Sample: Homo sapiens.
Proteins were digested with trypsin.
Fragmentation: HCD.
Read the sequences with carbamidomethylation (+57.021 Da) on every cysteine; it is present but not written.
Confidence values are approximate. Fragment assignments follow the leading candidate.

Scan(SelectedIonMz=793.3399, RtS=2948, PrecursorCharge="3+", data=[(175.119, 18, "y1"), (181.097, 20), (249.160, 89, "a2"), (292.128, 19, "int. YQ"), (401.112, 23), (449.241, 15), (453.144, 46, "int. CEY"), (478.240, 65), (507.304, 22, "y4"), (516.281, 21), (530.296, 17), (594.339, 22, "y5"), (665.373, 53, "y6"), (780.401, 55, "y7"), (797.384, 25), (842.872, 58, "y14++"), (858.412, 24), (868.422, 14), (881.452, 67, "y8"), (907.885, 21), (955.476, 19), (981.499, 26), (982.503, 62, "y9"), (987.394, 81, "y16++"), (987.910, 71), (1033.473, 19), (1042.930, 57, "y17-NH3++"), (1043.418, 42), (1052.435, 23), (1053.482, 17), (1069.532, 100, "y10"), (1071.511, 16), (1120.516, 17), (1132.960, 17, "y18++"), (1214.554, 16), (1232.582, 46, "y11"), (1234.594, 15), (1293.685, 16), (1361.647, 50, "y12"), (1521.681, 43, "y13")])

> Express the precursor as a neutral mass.
Applying (m/z − 1.00728) × 3 yields 2376.998 Da.

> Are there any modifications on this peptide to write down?
None to report.

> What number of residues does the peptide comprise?
19 residues.

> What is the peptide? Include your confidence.
IYQCEYCEYSTTDASGFKR (confidence 0.99)